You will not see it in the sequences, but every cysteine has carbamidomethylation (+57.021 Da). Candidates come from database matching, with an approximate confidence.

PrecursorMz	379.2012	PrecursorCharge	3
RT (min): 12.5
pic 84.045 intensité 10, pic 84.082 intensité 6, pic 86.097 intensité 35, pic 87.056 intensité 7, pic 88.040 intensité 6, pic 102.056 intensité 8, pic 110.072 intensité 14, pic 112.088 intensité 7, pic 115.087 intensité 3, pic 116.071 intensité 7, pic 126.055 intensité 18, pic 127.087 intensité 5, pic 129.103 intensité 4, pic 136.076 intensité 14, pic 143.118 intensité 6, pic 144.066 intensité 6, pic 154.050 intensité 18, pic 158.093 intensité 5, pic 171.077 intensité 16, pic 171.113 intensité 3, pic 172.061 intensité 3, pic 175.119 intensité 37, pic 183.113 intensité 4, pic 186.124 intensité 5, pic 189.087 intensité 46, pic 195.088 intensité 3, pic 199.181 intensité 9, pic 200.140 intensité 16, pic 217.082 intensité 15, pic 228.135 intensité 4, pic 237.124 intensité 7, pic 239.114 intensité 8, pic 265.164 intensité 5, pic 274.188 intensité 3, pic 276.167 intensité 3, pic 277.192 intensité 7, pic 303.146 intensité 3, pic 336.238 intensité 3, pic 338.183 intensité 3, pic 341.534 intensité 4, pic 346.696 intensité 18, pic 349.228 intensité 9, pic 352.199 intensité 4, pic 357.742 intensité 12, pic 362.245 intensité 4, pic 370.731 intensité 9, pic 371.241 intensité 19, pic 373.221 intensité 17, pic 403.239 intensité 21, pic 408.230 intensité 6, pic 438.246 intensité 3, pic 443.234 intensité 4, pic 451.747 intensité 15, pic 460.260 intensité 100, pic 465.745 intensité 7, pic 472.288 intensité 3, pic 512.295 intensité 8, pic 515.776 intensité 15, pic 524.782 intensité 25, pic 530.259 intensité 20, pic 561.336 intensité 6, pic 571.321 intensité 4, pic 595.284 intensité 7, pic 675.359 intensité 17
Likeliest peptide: SENLYRPTR [99%]
Modifications: none | Chemical formula: C48H78N16O16 | Theoretical neutral mass: 1134.5782 Da | Precursor error: +3.2 ppm | Explained intensity: 61% | Cleavages seen: 8 of 8 | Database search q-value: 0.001 | Organism: Candidatus Nitrospira | Neutral mass: 1134.582 Da | Order not shown by the fragments: none
Interpreted peaks: 84.045 imm E-H2O, 86.097 imm L/I, 87.056 imm N, 102.056 imm E, 112.088 imm R-NH3, 136.076 imm Y, 158.093 y1-NH3, 175.119 y1, 189.087 a2, 200.140 int(NL-CO), 217.082 b2, 228.135 int(NL), 265.164 y4++, 276.167 y2, 338.183 y5-NH3++, 346.696 y5++, 373.221 y3, 403.239 y6++, 451.747 y7-NH3++, 460.260 y7++, 512.295 y4-NH3, 515.776 y8-H2O++, 524.782 y8++, 675.359 y5-NH3

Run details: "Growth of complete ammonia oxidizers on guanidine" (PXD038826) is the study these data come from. The sample was obtained from Candidatus Nitrospira inopinata. Cells lysed in urea/thiourea, reduced with DTT, alkylated with iodoacetamide, trypsin digested, desalted on C18 ZipTips; nanoLC-MS on Q Exactive HF, Orbitrap MS 350-1550 m/z at 120,000 resolution. Enzyme used for proteolysis: trypsin. Instrument: Q Exactive HF; fragmentation: HCD.